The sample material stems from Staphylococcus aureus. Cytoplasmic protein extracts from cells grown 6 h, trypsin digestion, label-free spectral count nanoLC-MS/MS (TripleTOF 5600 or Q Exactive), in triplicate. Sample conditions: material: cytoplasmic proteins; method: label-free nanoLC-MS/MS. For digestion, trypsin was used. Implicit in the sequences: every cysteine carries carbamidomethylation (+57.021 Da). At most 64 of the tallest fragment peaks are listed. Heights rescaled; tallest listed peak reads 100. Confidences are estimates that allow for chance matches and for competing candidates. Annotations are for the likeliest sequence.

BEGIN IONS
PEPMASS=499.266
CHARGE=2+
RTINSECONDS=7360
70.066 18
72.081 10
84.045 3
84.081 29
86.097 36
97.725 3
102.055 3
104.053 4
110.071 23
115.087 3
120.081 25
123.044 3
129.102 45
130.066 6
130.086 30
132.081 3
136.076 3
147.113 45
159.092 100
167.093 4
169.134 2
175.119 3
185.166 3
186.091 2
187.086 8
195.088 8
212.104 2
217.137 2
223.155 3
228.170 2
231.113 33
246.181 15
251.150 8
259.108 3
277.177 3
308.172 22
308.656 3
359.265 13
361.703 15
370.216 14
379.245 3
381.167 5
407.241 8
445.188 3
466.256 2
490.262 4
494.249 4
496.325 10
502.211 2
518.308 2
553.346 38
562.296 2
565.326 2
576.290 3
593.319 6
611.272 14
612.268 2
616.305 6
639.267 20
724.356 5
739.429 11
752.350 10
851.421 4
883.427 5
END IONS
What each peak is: y1 at 147.113 | y2 at 246.181 | y3 at 359.265 | y4 at 496.325 | y5 at 553.346 | y5^2+ at 277.177 | y6 at 739.429 | y6^2+ at 370.216 | b2 at 259.108 | b3 at 445.188 | b4 at 502.211 | b5 at 639.267 | b6 at 752.350 | b7 at 851.421 | y1-H2O at 129.102 | y1-NH3 at 130.086 | y2-H2O at 228.170 | y6-NH3^2+ at 361.703 | a1 at 84.045 | a2 at 231.113 | a5 at 611.272 | a6 at 724.356 | parent-H2O^2+ at 490.262 | int. GH-CO at 167.093 | int. GH at 195.088 | int. HL-CO at 223.155 | int. HL at 251.150 | int. GHL at 308.172 | int. WGH at 381.167 | int. GHLV at 407.241 | int. WGHL at 494.249 | imm(V) at 72.081 | imm(K-NH3) at 84.081 | imm(L/I) at 86.097 | imm(H) at 110.071 | imm(F) at 120.081 | imm(W) at 159.092
Match: [-17.0265]-QFWGHLVK (confidence 99%)
PTMs: cyclisation to pyroglutamate on the N-terminus
Chemical formula: C50H68N12O10
Intensity explained: 86%
Cleavages seen: 6 of 7
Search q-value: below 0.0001
Protein match: Probable malate:quinone oxidoreductase 2 (mqo2, P65424)
Residues: 92-99
Organism: Staphylococcus aureus
Measured neutral mass: 996.517 Da